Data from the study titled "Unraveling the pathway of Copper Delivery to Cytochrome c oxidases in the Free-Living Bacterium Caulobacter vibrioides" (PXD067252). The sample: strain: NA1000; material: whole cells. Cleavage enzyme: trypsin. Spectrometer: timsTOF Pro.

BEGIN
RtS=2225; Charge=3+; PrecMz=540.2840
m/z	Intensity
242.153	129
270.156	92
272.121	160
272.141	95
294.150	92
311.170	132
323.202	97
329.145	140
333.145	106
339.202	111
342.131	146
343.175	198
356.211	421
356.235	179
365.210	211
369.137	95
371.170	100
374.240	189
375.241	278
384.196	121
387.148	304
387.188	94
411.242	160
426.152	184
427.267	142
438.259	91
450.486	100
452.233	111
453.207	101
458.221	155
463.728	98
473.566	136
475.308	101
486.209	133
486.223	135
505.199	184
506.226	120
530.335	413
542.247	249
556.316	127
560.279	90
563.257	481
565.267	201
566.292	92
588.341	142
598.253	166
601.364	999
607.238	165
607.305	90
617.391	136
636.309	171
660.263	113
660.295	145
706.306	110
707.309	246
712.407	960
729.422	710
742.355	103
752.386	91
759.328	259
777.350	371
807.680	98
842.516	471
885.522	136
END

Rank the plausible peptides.
VDDGVGYALQAGVNIK (prob. 0.99)

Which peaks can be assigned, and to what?
374.240 = y3 +NIK, 530.335 = y5 +GV, 601.364 = y6 +A, 729.422 = y7 +Q, 365.210 = y7^2, 842.516 = y8 +L, 387.148 = b4, 486.223 = b5 +V, 706.306 = b7 +GY, 777.350 = b8 +A, 712.407 = y7-17, 369.137 = b4-18, 759.328 = b8-18, 329.145 = internal DGVG

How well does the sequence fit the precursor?
We calculate m/z 540.2860, so the error is -3.7 ppm.

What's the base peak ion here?
Ion y6 is the peak at m/z 601.364: the last 6 residues (AGVNIK), charge 1+.

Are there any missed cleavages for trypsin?
None.

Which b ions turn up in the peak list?
b4, b5, b7 and b8.